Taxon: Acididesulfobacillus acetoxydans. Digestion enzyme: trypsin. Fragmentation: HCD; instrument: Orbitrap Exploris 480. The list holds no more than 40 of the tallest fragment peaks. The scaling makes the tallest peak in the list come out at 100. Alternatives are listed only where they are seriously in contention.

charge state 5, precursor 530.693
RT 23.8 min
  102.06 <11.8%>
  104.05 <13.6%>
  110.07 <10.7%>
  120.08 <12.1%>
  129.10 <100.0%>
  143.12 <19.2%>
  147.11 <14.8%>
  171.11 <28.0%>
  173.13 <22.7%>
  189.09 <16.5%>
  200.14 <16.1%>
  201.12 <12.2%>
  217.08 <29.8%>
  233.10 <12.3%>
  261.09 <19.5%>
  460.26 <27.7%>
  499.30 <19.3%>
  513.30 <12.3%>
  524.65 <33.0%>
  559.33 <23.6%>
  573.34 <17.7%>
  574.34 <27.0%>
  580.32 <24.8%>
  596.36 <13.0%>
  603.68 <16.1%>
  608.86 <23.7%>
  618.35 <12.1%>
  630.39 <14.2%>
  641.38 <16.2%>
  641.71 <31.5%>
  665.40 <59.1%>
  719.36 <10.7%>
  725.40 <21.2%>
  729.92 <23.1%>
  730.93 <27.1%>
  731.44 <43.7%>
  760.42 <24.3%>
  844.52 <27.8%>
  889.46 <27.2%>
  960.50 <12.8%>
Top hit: LRQTPEIVFKYDPSIEHGAHIAK 90%
Formula: C121H189N33O34
Calculated mass: 2648.4075 Da
Intensity explained: 29%
Bond coverage: 6 of 22
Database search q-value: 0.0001
Protein: Ribosome-binding factor A (rbfA, A0A8S0XZP9)
Residues: 84-106
Taxon: Acididesulfobacillus acetoxydans
Measured neutral mass: 2648.429 Da
Marked peaks: {"102.06": "immonium E", "110.07": "immonium H", "120.08": "immonium F", "129.10": "y1-H2O", "147.11": "y1", "200.14": "y2-H2O", "201.12": "y2-NH3", "499.30": "b4", "580.32": "y11++", "596.36": "b5", "719.36": "y13++", "725.40": "b6"}